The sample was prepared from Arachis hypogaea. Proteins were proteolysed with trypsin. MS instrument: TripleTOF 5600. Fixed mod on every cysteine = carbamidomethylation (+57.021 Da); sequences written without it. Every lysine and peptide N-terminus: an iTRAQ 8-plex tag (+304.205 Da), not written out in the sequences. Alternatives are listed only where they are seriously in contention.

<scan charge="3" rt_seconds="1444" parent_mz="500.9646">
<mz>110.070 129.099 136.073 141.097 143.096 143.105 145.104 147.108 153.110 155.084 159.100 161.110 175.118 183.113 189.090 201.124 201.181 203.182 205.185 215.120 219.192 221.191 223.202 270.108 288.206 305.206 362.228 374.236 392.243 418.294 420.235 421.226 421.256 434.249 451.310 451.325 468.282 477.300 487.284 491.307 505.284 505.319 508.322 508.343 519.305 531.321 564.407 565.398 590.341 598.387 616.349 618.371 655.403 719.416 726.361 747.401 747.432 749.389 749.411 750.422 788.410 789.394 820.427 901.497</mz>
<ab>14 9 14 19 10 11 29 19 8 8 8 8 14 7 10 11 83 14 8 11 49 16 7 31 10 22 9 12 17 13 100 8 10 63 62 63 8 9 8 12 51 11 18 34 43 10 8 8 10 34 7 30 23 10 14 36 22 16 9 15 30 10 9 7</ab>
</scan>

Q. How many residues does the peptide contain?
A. 8 residues long.

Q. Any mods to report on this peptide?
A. No, none.

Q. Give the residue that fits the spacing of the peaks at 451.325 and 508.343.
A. The two peaks differ by 57.018; this matches glycine (G), residue mass 57.021.

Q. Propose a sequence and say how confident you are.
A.
  EAIEVFGK	0.95

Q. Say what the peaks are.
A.
434.249: b1
451.325: y1
477.300: a2
487.284: b2-H2O
491.307: y2-NH3
505.284: b2
508.343: y2
618.371: b3
655.403: y3
719.416: a4
747.432: b4

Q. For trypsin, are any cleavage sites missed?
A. None.

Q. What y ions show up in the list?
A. y1, y2 and y3.